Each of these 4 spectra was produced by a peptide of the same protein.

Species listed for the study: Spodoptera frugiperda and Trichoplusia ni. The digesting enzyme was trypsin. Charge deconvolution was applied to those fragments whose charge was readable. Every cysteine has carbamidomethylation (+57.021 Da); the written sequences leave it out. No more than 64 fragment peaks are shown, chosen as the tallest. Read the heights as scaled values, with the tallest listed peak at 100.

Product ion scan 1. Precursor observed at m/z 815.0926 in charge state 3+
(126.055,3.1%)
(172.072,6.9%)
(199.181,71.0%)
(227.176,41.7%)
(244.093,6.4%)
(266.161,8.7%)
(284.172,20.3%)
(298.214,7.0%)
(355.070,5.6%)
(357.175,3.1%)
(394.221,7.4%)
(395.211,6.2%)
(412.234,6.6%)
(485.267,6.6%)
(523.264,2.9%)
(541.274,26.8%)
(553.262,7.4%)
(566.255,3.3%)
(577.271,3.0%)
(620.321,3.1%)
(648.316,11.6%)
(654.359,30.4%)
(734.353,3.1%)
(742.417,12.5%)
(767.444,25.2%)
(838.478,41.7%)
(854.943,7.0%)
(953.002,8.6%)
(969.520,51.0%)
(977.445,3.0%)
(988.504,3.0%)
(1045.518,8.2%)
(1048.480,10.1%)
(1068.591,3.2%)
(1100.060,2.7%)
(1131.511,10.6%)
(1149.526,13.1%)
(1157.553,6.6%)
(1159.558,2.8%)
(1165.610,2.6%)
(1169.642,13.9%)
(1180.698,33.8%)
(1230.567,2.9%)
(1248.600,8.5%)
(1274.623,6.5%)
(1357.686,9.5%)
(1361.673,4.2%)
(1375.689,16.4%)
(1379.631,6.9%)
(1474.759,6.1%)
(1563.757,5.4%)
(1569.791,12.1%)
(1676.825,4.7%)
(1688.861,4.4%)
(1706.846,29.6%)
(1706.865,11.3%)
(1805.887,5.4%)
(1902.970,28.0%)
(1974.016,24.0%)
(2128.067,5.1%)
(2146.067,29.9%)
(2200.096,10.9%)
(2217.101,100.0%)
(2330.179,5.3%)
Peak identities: y2 +HK at 284.17 | y3 +Q at 412.23 | y4 +E at 541.27 | y5 +I at 654.36 | y6 +L at 767.44 | y7 +A at 838.48 | y8 +M at 969.52 | y8++ at 485.27 | y9 +V at 1068.59 | y10 +T at 1169.64 | y14 at 1569.79 | y15 +H at 1706.85 | y18 +APV at 1974.02 | y20 +GD at 2146.07 | y21 +A at 2217.10 | y22 +L at 2330.18 | y22++ at 1165.61 | b2 +LL at 227.18 | b3 +A at 298.21 | b13 at 1274.62 | b14 +T at 1375.69 | b15 +V at 1474.76 | b17 +MA at 1676.83 | y2-H2O at 266.16 | y3-H2O at 394.22 | y4-H2O at 523.26 | y15-H2O at 1688.86 | y20-H2O at 2128.07 | y21-NH3 at 2200.10 | y21-H2O++ at 1100.06 | b14-H2O at 1357.69 | a2 at 199.18 | internal AGD at 244.09 | internal LAGD at 357.18
Proposed sequence: LLAGDAPVHGDLDTVMALIEQHK
How sure: secure, 99%

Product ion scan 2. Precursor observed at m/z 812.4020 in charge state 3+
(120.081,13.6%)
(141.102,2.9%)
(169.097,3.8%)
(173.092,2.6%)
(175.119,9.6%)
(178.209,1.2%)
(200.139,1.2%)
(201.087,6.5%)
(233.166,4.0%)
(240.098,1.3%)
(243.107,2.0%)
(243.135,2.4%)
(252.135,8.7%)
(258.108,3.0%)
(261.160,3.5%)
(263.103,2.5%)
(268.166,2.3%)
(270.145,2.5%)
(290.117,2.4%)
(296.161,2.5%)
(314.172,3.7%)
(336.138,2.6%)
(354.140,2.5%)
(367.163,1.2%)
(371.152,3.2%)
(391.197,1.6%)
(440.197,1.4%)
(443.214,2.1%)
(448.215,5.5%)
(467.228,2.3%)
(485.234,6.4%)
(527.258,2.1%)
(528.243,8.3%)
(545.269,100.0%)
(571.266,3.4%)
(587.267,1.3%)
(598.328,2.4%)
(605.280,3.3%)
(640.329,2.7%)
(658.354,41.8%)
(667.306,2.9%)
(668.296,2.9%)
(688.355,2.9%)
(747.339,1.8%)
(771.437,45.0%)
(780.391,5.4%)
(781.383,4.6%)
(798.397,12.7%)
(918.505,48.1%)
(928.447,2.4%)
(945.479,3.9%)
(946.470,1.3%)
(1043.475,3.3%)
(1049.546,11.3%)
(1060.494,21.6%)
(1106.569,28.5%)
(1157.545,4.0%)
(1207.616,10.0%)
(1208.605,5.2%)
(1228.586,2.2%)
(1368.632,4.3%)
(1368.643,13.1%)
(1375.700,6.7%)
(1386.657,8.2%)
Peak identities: y1 +R at 175.12 | y3 +TD at 391.20 | y4 +G at 448.22 | y5 +P at 545.27 | y6 +I at 658.35 | y7 +I at 771.44 | y8 +F at 918.51 | y9 +M at 1049.55 | y10 +G at 1106.57 | y11 +T at 1207.62 | y13 +PA at 1375.70 | y13++ at 688.36 | b2 +EA at 201.09 | b3 +I at 314.17 | b4 +E at 443.21 | b7 +QNL at 798.40 | b9 +FD at 1060.49 | b10 +P at 1157.55 | b11 +A at 1228.59 | b13 +TG at 1386.66 | y5-H2O at 527.26 | y5-NH3 at 528.24 | b3-H2O at 296.16 | b6-H2O at 667.31 | b6-NH3 at 668.30 | b7-H2O at 780.39 | b8-NH3 at 928.45 | b9-NH3 at 1043.48 | b13-H2O at 1368.64 | a2 at 173.09 | internal PA-CO at 141.10 | internal PA at 169.10 | internal LF-CO at 233.17 | internal EQ-H2O at 240.10 | internal QN at 243.11 | internal IE at 243.14 | internal PAT-H2O at 252.14 | internal EQ at 258.11 | internal LF at 261.16 | internal FD at 263.10 | internal IPG at 268.17 | internal PAT at 270.15 | internal TGM at 290.12 | internal GMF at 336.14 | internal IEQN at 485.23 | internal PATGMF at 605.28 | Imm-F at 120.08
Proposed sequence: EAIEQNLFDPATGMFIIPGTDR
How sure: secure, 99%

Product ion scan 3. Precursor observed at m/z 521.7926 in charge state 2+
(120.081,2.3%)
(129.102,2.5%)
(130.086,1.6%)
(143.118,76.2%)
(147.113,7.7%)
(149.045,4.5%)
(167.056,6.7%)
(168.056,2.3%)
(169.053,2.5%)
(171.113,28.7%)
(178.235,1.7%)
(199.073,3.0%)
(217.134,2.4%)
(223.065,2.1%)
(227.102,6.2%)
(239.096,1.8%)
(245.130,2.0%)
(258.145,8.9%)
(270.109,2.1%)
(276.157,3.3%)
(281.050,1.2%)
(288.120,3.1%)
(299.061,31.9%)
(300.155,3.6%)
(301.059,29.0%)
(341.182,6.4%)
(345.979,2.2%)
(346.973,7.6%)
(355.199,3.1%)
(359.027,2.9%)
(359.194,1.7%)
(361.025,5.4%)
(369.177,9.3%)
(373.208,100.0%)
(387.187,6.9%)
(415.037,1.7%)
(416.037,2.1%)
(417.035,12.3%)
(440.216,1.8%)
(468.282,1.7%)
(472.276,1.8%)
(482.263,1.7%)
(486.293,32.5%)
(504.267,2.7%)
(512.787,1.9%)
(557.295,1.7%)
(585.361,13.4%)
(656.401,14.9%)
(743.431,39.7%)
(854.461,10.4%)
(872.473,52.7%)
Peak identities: y1 +K at 147.11 | y2 +E at 276.16 | y3 +P at 373.21 | y4 +L at 486.29 | y5 +V at 585.36 | y6 +A at 656.40 | y7 +S at 743.43 | y8 +E at 872.47 | b2 +GI at 171.11 | b3 +E at 300.16 | b4 +S at 387.19 | b6 +AV at 557.30 | y1-H2O at 129.10 | y1-NH3 at 130.09 | y2-H2O at 258.15 | y3-H2O at 355.20 | y4-H2O at 468.28 | y8-H2O at 854.46 | b4-H2O at 369.18 | b5-H2O at 440.22 | a2 at 143.12 | a4 at 359.19 | precursor-H2O++ at 512.79 | internal PE at 227.10 | internal ESA-H2O at 270.11 | internal ESA at 288.12
Proposed sequence: GIESAVLPEK
How sure: secure, 99%

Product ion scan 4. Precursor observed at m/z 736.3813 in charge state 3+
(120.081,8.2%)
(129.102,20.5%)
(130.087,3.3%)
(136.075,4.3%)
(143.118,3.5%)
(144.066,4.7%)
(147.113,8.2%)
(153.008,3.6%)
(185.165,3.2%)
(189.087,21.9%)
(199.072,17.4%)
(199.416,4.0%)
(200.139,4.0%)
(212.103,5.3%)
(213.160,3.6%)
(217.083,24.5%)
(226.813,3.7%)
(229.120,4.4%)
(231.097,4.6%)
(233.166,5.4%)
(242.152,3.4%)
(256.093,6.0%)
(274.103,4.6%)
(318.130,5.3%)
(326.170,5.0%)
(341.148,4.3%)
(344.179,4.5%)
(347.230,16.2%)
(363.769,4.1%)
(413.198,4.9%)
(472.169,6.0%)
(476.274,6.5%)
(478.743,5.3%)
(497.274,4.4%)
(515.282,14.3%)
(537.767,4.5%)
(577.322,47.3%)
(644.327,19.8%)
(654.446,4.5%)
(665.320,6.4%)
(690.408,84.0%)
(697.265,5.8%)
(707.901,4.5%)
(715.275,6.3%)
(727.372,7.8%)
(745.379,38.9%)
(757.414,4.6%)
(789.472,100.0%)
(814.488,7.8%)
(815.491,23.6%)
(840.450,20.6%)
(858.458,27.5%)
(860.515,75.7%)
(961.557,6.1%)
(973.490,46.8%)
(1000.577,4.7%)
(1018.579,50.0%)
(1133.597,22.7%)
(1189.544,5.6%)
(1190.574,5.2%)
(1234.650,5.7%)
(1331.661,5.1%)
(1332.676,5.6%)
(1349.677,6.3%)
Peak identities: y1 +K at 147.11 | y3 +SL at 347.23 | y4 +E at 476.27 | y5 +T at 577.32 | y6 +I at 690.41 | y7 +V at 789.47 | y8 +A at 860.52 | y9 +T at 961.56 | y10 +G at 1018.58 | y11 +D at 1133.60 | y12 +T at 1234.65 | y13 +D at 1349.68 | b2 +DT at 217.08 | b5 +AKV at 515.28 | b6 +E at 644.33 | b7 +T at 745.38 | b8 +I at 858.46 | b9 +D at 973.49 | b10++ +T at 537.77 | b11 +D at 1189.54 | y1-H2O at 129.10 | y1-NH3 at 130.09 | y10-H2O at 1000.58 | y13-H2O at 1331.66 | y13-NH3 at 1332.68 | b2-H2O at 199.07 | b5-H2O at 497.27 | b7-H2O at 727.37 | b8-H2O at 840.45 | b13-H2O++ at 665.32 | a2 at 189.09 | internal VI-CO at 185.17 | internal AK at 200.14 | internal VI at 213.16 | internal VE at 229.12 | internal ET at 231.10 | internal TDG-H2O at 256.09 | internal TDG at 274.10 | internal TES at 318.13 | internal ETI-H2O at 326.17 | internal ETI at 344.18
Proposed sequence: DTAKVETIDTDGTAVITESLK
How sure: secure, 99%

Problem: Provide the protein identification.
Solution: Uncharacterized protein LOC113494126 isoform X1 (LOC113494126, A0A7E5VIJ3, Trichoplusia ni).